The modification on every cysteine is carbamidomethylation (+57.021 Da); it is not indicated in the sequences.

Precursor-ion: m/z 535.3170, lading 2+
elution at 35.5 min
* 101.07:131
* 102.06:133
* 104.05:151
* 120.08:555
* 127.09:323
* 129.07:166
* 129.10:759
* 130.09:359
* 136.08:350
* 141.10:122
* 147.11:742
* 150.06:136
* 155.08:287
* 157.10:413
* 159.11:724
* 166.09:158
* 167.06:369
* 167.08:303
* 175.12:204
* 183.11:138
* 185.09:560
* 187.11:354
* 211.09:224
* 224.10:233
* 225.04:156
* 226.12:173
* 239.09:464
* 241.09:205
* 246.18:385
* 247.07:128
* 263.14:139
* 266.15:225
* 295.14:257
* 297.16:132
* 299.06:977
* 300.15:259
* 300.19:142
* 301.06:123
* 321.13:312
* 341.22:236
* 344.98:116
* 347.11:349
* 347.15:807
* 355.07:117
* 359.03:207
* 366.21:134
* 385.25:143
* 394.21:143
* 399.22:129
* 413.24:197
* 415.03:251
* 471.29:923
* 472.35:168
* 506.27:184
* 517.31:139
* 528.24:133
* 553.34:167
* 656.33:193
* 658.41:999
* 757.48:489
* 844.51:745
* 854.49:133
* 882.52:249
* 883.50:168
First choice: AGPSVGELIVK (very strong, 99%)
Modified residues: none
Precursor mass error: +1.4 ppm
Intensity explained: 37%
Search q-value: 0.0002
Neutral mass: 1068.619 Da
Order not shown by the fragments: A1-G2, G6-E7
Explained peaks:
- 658.41: y6
- 471.29: y9++
- 129.10: y1-H2O
- 844.51: y8
- 147.11: y1
- 757.48: y7
- 246.18: y2
- 130.09: y1-NH3
- 300.15: int(GEL)
- 295.14: b4-H2O
- 413.24: int(GELI)
- 226.12: b3
- 472.35: y4
- 129.07: b2
- 394.21: b5-H2O
- 102.06: E immonium
- 101.07: a2
- 399.22: int(VGEL)

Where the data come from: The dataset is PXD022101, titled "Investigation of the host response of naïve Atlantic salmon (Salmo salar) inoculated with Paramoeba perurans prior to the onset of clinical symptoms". This sample is of Salmo salar origin. The digest was prepared with trypsin. Fragment spectra were generated by HCD and measured on Q Exactive.